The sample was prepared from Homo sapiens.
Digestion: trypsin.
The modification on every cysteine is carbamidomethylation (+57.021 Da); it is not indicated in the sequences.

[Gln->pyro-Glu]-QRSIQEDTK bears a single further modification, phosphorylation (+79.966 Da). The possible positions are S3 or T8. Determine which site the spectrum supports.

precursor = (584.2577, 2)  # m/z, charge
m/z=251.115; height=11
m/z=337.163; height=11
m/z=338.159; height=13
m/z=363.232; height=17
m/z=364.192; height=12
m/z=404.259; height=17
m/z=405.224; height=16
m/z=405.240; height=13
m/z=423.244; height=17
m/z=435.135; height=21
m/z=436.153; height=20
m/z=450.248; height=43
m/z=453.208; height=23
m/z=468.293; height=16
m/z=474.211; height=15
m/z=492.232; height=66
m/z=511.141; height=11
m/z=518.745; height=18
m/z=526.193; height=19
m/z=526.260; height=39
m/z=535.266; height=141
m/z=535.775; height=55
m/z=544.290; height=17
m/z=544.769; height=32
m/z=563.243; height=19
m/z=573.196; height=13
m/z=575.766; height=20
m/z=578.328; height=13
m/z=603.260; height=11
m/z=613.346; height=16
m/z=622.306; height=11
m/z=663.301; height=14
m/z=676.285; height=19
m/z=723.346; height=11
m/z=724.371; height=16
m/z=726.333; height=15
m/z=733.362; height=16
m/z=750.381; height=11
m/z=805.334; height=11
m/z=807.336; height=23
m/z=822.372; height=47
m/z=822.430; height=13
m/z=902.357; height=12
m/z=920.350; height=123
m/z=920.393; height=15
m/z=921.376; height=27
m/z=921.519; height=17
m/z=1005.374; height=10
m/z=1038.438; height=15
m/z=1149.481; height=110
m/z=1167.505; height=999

Placement on S3 fits b3 at 435.135, y4 at 492.232 and b7 at 920.350; placement on T8 does not. The location is S3: [Gln->pyro-Glu]-QRS[Phospho]IQEDTK.

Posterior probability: 0.99
Fragment annotation: 1167.505 -> prec, 535.266 -> prec-H3PO4 2+, 920.350 -> b7, 492.232 -> y4, 822.372 -> b7-H3PO4, 450.248 -> b4-H3PO4, 435.135 -> b3, 676.285 -> b5, 733.362 -> y6, 474.211 -> y4-H2O, 902.357 -> b7-H2O, 251.115 -> b2-NH3, 603.260 -> y5-NH3, 805.334 -> b6, 337.163 -> b3-H3PO4